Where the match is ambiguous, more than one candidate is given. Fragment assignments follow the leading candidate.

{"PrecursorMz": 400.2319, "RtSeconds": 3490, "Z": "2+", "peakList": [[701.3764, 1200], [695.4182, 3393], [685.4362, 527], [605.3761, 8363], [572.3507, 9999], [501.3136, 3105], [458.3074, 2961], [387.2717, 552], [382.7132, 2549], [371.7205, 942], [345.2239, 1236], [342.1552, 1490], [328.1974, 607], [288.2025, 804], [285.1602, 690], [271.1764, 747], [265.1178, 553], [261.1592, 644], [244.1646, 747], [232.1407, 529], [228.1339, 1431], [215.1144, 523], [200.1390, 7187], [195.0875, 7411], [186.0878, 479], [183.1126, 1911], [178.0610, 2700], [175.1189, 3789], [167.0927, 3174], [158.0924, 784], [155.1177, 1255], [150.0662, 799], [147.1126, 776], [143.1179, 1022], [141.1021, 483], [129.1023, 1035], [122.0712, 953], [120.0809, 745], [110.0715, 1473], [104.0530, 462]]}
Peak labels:
mz,ion
110.0715,Imm-H
120.0809,Imm-F
158.0924,y1-NH3
167.0927,a2
175.1189,y1
195.0875,b2
215.1144,y2-NH3
232.1407,y2
261.1592,int. FL
328.1974,y3-NH3
342.1552,b3
345.2239,y3
371.7205,y6^2
458.3074,y4
605.3761,y5
Peptide matches:
- GHFLLGR	0.99
Chemical formula: C37H58N12O8; Monoisotopic mass: 798.4501 Da; Explained intensity: 43%; Bonds covered: 6 of 6; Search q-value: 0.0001; Protein: Regulator of microtubule dynamics protein 3 (Rmdn3, Q3UJU9); Residues: 366-372; Organism: Mus musculus; Measured neutral mass: 798.449 Da; Stretches of unproven order: none

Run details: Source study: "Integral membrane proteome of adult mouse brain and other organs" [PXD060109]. In terms of species, the sample is from Mus musculus. Sample details: genotype: wild type; material: forebrain; extract: integral membrane fraction (carbonate-extracted); time: adult. Enzyme: trypsin.